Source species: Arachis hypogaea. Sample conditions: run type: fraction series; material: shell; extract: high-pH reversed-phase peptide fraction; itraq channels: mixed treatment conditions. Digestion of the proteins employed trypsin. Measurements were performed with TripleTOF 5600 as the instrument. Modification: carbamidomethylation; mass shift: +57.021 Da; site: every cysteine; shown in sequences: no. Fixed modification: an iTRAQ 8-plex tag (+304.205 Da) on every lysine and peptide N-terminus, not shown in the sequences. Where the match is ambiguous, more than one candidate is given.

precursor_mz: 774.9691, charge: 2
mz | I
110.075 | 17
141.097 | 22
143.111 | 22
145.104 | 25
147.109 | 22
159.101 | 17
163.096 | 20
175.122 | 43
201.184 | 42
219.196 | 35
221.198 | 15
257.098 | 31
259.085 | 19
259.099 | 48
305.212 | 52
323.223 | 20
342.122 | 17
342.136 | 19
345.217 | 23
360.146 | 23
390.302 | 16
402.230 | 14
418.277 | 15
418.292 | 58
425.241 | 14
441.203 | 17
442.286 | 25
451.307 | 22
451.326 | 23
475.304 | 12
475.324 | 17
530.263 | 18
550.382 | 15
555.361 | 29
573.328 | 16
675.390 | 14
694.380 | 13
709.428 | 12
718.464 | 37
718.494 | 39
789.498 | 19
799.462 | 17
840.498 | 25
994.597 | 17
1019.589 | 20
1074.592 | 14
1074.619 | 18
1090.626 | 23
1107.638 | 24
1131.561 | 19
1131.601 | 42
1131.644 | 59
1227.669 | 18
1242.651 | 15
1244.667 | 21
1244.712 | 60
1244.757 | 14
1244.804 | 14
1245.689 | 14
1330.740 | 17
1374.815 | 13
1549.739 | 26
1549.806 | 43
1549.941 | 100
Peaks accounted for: 175.122 is y1+ +R; 555.361 is y5+; 840.498 is y8+ +GVE; 1074.592 is y10+ +PH; 1131.644 is y11+ +G; 418.292 is b1+ +I; 475.324 is b2+ +G; 709.428 is b4+ +PH; 1107.638 is b8+; 1374.815 is b11+ +PGL; 390.302 is a1+; 305.212 is intact tag
Proposed peptide: IGPHGVEIPGLR
Match confidence: 0.98
Molecular formula: C63[13C]7H117N20[15N]O18
Theoretical neutral mass: 1547.9091 Da
Bonds covered: 6 of 11
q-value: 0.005
Neutral mass: 1547.924 Da